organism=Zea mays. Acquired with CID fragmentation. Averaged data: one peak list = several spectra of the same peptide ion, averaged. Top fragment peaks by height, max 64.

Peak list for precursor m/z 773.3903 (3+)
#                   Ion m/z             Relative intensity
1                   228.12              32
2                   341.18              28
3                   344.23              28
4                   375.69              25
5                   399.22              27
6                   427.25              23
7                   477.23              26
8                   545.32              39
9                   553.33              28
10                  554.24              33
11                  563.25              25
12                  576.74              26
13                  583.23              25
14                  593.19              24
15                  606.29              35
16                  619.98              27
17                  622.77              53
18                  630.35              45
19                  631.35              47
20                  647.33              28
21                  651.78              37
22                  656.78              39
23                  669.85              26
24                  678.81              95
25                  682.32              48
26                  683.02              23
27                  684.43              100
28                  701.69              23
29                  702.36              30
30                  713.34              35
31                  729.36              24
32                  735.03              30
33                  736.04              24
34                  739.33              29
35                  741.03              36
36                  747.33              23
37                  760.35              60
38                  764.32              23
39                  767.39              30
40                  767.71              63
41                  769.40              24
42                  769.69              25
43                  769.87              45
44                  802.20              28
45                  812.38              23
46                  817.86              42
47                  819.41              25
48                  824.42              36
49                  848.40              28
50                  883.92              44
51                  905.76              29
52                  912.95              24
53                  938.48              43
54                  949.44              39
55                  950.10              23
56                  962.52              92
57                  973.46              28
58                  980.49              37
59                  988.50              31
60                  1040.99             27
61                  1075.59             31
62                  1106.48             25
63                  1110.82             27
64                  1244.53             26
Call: DTGATHVYFNHLYDPISLVR
Estimated confidence: high, 90%
PTMs: none
Elemental formula: C106H156N28O31
Calculated mass: 2317.1491 Da
Backbone bonds with an ion: 8 of 19
Peak annotations: 684.43 y6+, 678.81 b12++, 962.52 y8+, 767.71 p-NH3+++, 760.35 b13++, 682.32 b7+, 817.86 b14++, 1075.59 y9+, 735.03 y19+++, 767.39 p-H2O+++, 583.23 b6+, 1106.48 b10+